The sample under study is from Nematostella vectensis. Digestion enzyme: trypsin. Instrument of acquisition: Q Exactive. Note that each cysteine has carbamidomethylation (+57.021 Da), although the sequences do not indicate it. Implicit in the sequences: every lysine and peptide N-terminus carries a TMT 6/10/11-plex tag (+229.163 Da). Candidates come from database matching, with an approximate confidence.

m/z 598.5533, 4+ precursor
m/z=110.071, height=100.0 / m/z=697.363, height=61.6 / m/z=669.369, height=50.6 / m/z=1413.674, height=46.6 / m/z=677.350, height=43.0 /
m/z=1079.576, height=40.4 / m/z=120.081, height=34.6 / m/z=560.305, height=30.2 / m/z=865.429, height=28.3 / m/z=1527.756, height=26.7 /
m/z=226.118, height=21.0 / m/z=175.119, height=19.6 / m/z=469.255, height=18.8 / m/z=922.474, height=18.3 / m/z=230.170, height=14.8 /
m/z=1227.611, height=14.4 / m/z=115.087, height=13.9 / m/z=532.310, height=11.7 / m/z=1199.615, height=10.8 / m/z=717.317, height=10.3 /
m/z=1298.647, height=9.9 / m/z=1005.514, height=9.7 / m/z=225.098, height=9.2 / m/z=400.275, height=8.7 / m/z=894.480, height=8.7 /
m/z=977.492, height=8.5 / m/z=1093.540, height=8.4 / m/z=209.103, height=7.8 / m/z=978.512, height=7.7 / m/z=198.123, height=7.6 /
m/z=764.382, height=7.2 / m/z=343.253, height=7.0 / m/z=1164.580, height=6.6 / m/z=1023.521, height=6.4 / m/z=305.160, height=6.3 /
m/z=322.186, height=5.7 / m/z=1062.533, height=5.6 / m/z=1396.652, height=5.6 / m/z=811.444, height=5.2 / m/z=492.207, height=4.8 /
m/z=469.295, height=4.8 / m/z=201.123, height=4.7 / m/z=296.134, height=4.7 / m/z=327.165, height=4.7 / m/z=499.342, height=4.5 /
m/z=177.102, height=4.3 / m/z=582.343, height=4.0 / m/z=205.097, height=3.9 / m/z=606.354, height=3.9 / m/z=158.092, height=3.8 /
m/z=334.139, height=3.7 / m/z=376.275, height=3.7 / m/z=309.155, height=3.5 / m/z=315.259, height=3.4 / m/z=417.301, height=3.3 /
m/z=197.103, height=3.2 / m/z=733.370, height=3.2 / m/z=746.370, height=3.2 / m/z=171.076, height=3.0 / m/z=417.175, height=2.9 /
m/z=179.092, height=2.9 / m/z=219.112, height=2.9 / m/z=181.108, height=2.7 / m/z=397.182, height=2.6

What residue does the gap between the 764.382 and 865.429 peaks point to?
The spacing of 101.047 matches threonine (T), whose residue mass is 101.048.

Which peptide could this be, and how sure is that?
LGCHPQTGFADITSHAFFR 99%

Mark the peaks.
H immonium	110.071
b4	697.363
a4	669.369
b11	1413.674
y5	677.350
F immonium	120.081
b3	560.305
y7	865.429
int PQ	226.118
y1	175.119
y3	469.255
b6	922.474
cleaved tag	230.170
b9	1227.611
a3	532.310
a9	1199.615
b10	1298.647
b7-H2O	1005.514
int SH	225.098
b2	400.275
a6	894.480
y9	1093.540
int HA	209.103
y8	978.512
int PQ-CO	198.123
y6	764.382
b1	343.253
y10	1164.580
b7	1023.521
y2-NH3	305.160
y2	322.186
b8-H2O	1062.533
b11-NH3	1396.652
int SHA	296.134
int PQT	327.165
int GF-CO	177.102
int GF	205.097
y1-NH3	158.092
int FAD	334.139
int PQT-H2O	309.155
a1	315.259
int SH-CO	197.103
y6-H2O	746.370
int FA	219.112
int HA-CO	181.108
int TSHA	397.182

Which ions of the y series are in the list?
y1, y2, y3, y5, y6, y7, y8, y9 and y10.

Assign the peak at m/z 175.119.
The m/z 175.119 peak is y1, meaning the last residue (R), charge 1+.